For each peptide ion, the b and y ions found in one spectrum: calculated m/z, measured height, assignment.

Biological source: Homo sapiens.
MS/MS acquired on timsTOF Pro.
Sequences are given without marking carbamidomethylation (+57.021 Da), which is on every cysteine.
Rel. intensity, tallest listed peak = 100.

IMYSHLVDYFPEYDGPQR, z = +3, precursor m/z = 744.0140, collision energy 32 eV
400.23 57 y3
457.25 77 y4
481.22 85 y8++
561.77 84 b9++
572.28 60 y5
632.29 51 b5
635.30 59 b10++
735.34 52 y6
745.37 47 b6
844.44 53 b7
864.38 48 y7
959.47 71 b8
961.44 51 y8
964.43 52 b16++
993.46 54 y16++
1108.51 24 y9
1122.53 100 b9
1269.60 8 b10
1271.57 37 y10

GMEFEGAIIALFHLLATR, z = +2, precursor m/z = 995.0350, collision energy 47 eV
276.17 38 y2
318.11 26 b3
347.20 41 y3
460.29 39 y4
465.18 42 b4
573.37 64 y5
594.22 39 b5
651.24 19 b6
710.43 39 y6
722.28 11 b7
835.37 40 b8
857.50 100 y7
948.45 40 b9
970.58 42 y8
1019.49 37 b10
1041.62 45 y9
1132.57 32 b11
1154.70 74 y10
1267.79 33 y11
1279.64 29 b12
1338.83 39 y12
1395.85 6 y13
1671.96 27 y15

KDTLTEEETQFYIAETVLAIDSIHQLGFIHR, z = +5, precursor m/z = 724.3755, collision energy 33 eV
312.18 56 y2
425.26 25 y3
458.26 40 b4
504.28 27 y8++
559.31 28 b5
588.27 61 b10++
604.34 53 y10++
629.35 42 y5
661.81 68 b11++
661.85 95 y11++
688.35 44 b6
718.39 100 y12++
742.44 43 y6
743.34 50 b12++
753.91 40 y13++
810.45 43 y14++
817.39 44 b7
835.40 5 b14++
870.49 53 y7
910.51 75 y16++
946.44 66 b8
975.03 48 y17++
1007.55 15 y8
1010.55 38 y18++
1047.48 16 b9
1067.09 41 y19++
1175.54 38 b10